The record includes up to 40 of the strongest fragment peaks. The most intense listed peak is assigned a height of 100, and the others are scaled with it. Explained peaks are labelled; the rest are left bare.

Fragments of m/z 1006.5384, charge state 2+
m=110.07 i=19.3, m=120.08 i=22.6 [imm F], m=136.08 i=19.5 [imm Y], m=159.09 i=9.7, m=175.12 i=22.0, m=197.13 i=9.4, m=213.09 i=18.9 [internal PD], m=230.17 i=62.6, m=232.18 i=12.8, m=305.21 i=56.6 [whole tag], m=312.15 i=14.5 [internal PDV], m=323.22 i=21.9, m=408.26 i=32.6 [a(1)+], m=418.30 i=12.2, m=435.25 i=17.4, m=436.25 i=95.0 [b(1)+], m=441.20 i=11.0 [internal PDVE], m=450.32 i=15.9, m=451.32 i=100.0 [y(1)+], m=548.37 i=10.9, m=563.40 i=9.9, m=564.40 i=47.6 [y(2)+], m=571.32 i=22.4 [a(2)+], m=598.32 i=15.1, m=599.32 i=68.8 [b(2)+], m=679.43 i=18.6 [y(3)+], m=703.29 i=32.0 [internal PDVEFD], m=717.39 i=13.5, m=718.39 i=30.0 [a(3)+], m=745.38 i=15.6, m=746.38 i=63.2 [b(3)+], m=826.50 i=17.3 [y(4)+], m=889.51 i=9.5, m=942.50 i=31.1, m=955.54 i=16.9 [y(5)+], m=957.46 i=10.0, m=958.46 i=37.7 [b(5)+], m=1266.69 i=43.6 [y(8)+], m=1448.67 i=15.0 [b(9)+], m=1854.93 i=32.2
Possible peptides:
  [TMTpro]-MYFPDVEFDIK[TMTpro] | confident
Molecular formula: C83[13C]14H144N14[15N]4O25S
Calculated mass: 2011.0622 Da
Error: +0.0 ppm
Matched intensity: 69%
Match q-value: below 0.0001
Protein: AHNAK nucleoprotein (Ahnak, E9Q616)
Taxon: Mus musculus
Observed mass: 2011.062 Da
Order taken from the database: P4-D5

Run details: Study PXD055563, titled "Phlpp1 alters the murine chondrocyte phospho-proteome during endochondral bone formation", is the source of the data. The sample under study is from Mus musculus. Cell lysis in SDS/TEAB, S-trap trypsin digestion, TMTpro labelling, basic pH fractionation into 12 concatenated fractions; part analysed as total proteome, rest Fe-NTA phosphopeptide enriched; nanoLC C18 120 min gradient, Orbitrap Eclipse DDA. Sample conditions: material: chondrocytes; extract: total protein (unenriched); fraction: 09. The digesting enzyme was trypsin.